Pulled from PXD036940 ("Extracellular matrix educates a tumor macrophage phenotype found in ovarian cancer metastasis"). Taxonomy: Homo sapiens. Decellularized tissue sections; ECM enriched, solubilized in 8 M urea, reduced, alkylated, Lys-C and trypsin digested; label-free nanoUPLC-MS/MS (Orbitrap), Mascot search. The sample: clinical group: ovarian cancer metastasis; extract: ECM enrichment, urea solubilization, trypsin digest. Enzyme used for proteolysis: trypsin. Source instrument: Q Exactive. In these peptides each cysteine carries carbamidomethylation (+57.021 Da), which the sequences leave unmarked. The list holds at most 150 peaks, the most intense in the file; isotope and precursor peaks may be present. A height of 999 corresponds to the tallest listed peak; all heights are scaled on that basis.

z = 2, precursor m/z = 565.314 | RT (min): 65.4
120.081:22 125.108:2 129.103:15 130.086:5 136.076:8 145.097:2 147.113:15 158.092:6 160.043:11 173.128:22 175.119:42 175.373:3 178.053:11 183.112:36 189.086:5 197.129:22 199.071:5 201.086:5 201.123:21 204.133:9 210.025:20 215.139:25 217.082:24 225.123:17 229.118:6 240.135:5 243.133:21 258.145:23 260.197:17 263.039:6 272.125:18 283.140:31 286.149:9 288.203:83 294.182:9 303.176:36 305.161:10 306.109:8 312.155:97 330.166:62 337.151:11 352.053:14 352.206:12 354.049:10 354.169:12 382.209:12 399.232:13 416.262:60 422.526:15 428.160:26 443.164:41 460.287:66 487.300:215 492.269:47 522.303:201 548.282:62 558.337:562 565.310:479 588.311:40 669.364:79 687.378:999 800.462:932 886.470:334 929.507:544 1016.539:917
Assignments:
* 175.119 = y1
* 303.176 = y2
* 416.262 = y3
* 487.300 = y4
* 558.337 = y5
* 687.378 = y6
* 800.462 = y7
* 929.507 = y8
* 1016.539 = y9
* 201.123 = b2
* 330.166 = b3
* 158.092 = y1-NH3
* 286.149 = y2-NH3
* 399.232 = y3-NH3
* 669.364 = y6-H2O
* 183.112 = b2-H2O
* 312.155 = b3-H2O
* 173.128 = a2
* 189.086 = int(SE-CO)
* 199.071 = int(SE-H2O)
* 201.086 = int(EA)
* 215.139 = int(EL-CO)
* 217.082 = int(SE)
* 225.123 = int(EL-H2O)
* 243.133 = int(EL)
* 272.125 = int(EAA)
Best candidate: LSELEAALQR 0.99
Modifications: none
Formula: C48H84N14O17
Calculated monoisotopic mass: 1128.6139 Da
Share of listed intensity explained: 73%
Backbone bonds with an ion: 9 of 9
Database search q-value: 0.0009
From protein: Keratin, type II cytoskeletal 8 (KRT8, P05787)
Residues: 353-362
Species: Homo sapiens